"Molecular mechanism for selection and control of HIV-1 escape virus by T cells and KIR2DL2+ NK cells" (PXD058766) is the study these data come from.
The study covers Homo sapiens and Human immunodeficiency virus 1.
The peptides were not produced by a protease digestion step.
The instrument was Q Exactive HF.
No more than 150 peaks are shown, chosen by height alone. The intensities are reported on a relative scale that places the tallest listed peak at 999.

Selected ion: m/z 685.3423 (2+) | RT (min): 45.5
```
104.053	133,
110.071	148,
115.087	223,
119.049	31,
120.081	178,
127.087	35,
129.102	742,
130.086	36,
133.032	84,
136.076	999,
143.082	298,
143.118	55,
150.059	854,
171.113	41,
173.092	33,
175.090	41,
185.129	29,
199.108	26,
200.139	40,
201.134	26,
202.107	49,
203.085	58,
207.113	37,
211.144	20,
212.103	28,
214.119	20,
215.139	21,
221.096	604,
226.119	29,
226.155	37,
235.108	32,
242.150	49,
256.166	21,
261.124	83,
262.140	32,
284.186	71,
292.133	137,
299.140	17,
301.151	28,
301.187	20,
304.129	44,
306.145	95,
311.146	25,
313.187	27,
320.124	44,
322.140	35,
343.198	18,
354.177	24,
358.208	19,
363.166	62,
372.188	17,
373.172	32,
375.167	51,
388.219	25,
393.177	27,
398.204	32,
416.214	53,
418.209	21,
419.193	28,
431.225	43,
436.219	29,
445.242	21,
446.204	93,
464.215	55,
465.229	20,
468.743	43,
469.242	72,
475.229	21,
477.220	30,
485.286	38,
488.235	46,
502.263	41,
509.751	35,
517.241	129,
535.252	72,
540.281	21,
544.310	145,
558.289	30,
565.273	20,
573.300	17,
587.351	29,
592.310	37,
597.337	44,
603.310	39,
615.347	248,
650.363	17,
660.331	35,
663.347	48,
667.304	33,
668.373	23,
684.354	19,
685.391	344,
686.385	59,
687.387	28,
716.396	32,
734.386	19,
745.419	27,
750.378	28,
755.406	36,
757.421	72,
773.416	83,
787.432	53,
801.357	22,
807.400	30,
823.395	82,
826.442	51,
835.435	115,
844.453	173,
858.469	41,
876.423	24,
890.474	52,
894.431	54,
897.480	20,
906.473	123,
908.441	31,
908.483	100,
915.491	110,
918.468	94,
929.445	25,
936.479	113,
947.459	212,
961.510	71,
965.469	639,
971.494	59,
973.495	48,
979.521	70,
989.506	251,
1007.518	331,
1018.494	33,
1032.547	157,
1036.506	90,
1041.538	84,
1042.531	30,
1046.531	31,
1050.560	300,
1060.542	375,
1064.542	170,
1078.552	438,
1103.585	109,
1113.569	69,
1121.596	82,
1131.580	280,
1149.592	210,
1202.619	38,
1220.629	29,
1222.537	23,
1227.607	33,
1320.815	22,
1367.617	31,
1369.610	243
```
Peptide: AAYGTAKSGTGIAAM
Estimated confidence: firm
Mods: none | Chemical formula: C58H96N16O20S | Theoretical neutral mass: 1368.6708 Da | Precursor mass error: -0.5 ppm | Bond coverage: 13 of 14 | Protein match: V-type proton ATPase 16 kDa proteolipid subunit c (ATP6V0C, P27449) | Location: 30-44 | Taxon: Homo sapiens
Matched peaks: immonium Y (136.076) | y_1 (150.059) | b_11 (965.469) | y_2 (221.096) | b_12 (1078.552) | b_12-H2O (1060.542) | y_11 (1007.518) | a_12 (1050.560) | b_2 (143.082) | b_13-H2O (1131.580) | y_11-H2O (989.506) | a_2 (115.087) | b_11-H2O (947.459) | b_13 (1149.592) | y_12 (1064.542) | y_3 (292.133) | immonium M (104.053) | b_6-H2O (517.241) | y_10 (906.473) | y_9 (835.435) | b_3 (306.145) | b_5-H2O (446.204) | a_13 (1121.596) | b_6 (535.252) | b_4 (363.166) | y_2-H2O (203.085) | b_5 (464.215) | int. GI-CO (143.118) | int. GIA (242.150) | b_7 (663.347) | int. YGT-H2O (304.129) | int. GI (171.113) | int. AK (200.139) | b_14-H2O (1202.619) | int. AY-CO (207.113) | int. YGT (322.140) | int. TA (173.092) | y_13 (1227.607) | int. AY (235.108) | b_10 (908.441) | y_12-H2O (1046.531) | b_9 (807.400) | int. IA (185.129) | b_14 (1220.629) | a_5 (436.219) | b_8 (750.378) | int. GIAA (313.187) | int. AYGT (393.177) | int. TAKS (388.219) | int. IAA (256.166) | int. TAK (301.187) | int. GTAK (358.208) | int. TGIA (343.198)